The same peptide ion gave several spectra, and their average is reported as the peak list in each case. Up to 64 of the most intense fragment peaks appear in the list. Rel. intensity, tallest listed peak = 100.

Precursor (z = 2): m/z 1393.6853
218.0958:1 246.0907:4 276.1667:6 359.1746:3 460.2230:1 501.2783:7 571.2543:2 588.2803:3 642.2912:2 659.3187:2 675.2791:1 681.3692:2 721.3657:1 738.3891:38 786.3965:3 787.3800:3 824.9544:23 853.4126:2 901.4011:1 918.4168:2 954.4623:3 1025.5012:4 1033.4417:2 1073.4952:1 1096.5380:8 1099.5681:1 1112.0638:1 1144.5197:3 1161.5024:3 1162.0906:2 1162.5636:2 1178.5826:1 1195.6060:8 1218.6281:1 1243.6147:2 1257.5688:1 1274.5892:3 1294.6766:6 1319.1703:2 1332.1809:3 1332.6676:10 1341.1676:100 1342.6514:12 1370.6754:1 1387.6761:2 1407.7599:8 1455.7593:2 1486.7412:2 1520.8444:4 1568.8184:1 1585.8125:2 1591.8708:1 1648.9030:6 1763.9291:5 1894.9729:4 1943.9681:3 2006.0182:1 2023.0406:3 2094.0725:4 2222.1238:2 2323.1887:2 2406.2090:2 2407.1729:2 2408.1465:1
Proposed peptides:
- NMITGAAQMDGAILVVAATDGPM(cam)PQTR - 0.55
- NMITGAAQM(cam)DGAILVVAATDGPMPQTR - 0.20
- NMITGAAQMD(cam)GAILVVAATDGPMPQTR - 0.15
- NMITGAAQMDGAILVVAATD(cam)GPMPQTR - 0.05
These differ only in where the modification sits.
Identified fragments (top candidate):
218.0958 1 a2
246.0907 4 b2
276.1667 6 y2
359.1746 3 b3
460.2230 1 b4
501.2783 7 y4
571.2543 2 b6-NH3
588.2803 3 b6
642.2912 2 b7-NH3
659.3187 2 b7
675.2791 1 none
681.3692 2 none
721.3657 1 none
738.3891 38 none
786.3965 3 y6
787.3800 3 b8
824.9544 23 none
853.4126 2 none
901.4011 1 none
918.4168 2 b9
954.4623 3 none
1025.5012 4 none
1033.4417 2 b10
1073.4952 1 none
1096.5380 8 none
1099.5681 1 none
1112.0638 1 none
1144.5197 3 none
1161.5024 3 b12
1162.0906 2 none
1162.5636 2 none
1178.5826 1 none
1195.6060 8 none
1218.6281 1 none
1243.6147 2 none
1257.5688 1 b13-NH3
1274.5892 3 b13
1294.6766 6 none
1319.1703 2 none
1332.1809 3 none
1332.6676 10 none
1341.1676 100 none
1342.6514 12 none
1370.6754 1 none
1387.6761 2 b14
1407.7599 8 none
1455.7593 2 none
1486.7412 2 b15
1520.8444 4 none
1568.8184 1 none
1585.8125 2 b16
1591.8708 1 none
1648.9030 6 none
1763.9291 5 none
1894.9729 4 none
1943.9681 3 b20
2006.0182 1 none
2023.0406 3 none
2094.0725 4 none
2222.1238 2 none
2323.1887 2 none
2406.2090 2 none
2407.1729 2 none
2408.1465 1 none

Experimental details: The analysed material came from Escherichia coli. The fragmentation method was HCD.